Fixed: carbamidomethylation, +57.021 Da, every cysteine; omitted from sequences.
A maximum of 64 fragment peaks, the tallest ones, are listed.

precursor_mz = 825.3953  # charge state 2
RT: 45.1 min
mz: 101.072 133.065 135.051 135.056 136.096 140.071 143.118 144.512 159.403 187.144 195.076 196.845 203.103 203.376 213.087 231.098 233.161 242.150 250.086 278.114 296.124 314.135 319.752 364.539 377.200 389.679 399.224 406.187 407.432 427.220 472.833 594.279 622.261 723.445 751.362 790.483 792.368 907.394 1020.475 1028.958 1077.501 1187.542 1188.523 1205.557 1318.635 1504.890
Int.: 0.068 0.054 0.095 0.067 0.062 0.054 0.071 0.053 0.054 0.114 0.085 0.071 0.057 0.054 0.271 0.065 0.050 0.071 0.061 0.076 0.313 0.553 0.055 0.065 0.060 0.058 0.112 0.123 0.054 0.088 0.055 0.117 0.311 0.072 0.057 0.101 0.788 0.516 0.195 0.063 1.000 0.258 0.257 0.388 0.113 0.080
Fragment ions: {"250.086": "y2 +CA", "406.187": "y3 +R", "622.261": "y5 +SE", "792.368": "y7 +GL", "907.394": "y8 +D", "1020.475": "y9 +L", "1077.501": "y10 +G", "1205.557": "y11 +Q", "1318.635": "y12 +I", "231.098": "b2 +ET", "1187.542": "y11-H2O", "1188.523": "y11-NH3", "594.279": "y11-H2O++", "213.087": "b2-H2O", "314.135": "b3-H2O", "427.220": "b4-H2O", "203.103": "a2", "242.150": "IQ internal", "399.224": "LDGL internal", "101.072": "imm(Q)"}
Proposed peptides:
- ETTIQGLDGLSERCA (prob. 99%)
Formula: C66H112N20O27S; Calculated mass: 1648.7726 Da; Error: +2.1 ppm; Matched intensity: 73%; Backbone bonds with an ion: 10 of 14; Taxon: Mus musculus; Specificity: one end was not made by the enzyme; Order not fixed by the main ion series: E1-T2, G9-L10, S11-E12, C14-A15

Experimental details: Origin (species): Mus musculus. Sample conditions: treatment: germ-free. Enzyme used for proteolysis: trypsin. The data were collected using HCD fragmentation.